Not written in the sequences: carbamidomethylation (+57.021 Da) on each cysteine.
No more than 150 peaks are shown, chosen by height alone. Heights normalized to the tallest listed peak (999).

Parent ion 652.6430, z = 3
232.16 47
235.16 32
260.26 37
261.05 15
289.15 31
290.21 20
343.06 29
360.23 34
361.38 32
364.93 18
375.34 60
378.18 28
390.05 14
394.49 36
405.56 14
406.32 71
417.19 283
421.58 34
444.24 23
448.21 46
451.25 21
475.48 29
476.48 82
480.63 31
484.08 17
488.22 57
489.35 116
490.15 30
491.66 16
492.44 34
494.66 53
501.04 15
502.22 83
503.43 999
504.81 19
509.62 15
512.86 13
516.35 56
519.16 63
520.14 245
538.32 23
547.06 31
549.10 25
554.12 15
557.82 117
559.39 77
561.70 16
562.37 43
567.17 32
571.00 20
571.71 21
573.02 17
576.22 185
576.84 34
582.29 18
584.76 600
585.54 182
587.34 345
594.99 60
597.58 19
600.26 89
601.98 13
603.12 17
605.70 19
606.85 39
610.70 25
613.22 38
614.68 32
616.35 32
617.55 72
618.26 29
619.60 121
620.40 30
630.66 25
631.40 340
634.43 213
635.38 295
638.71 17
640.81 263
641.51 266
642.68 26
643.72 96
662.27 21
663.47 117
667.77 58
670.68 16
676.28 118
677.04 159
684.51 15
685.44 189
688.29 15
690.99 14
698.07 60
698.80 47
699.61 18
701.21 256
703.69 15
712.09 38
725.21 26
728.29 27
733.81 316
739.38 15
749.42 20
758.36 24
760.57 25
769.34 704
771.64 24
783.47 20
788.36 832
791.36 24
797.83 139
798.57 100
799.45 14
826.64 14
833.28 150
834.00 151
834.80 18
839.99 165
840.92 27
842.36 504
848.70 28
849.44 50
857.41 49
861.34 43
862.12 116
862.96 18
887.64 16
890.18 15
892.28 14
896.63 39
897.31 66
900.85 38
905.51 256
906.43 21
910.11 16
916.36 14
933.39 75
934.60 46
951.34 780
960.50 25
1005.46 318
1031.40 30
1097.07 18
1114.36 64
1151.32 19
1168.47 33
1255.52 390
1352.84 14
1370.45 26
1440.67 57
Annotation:
260.26  y2+
587.34  y5+
701.21  y6+
788.36  y7+
951.34  y8+
476.48  y8++
557.82  y9++
663.47  y11++
1440.67  y12+
861.34  y15++
235.16  b2+
516.35  b5+
631.40  b6+
728.29  b7+
842.36  b8+
1005.46  b9+
503.43  b9++
1168.47  b10+
584.76  b10++
1255.52  b11+
685.44  b12++
733.81  b13++
791.36  b14++
905.51  b16++
676.28  b12-H2O++
839.99  b15-H2O++
576.22  b10-NH3++ or b10-H2O++
619.60  b11-H2O++ or b11-NH3++
Match: HPPAIDPNYYSNPDDLK [confident, 99%]
Modified residues: none | Chemical formula: C88H126N22O29 | Monoisotopic mass: 1954.9061 Da | Precursor error: +0.5 ppm | Matched intensity: 52% | Backbone bonds with an ion: 13 of 16 | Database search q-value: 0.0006 | Species: Nephila pilipes | Order not shown by the fragments: H1-P2, P3-I5

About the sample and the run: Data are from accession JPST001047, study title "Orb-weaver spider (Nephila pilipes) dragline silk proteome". Sampled organism(s): Nephila pilipes. Sample details: material: dragline silk. The protease here was trypsin. Data acquired on LTQ Orbitrap. Fragment masses are of low resolution, good to about 0.5 m/z.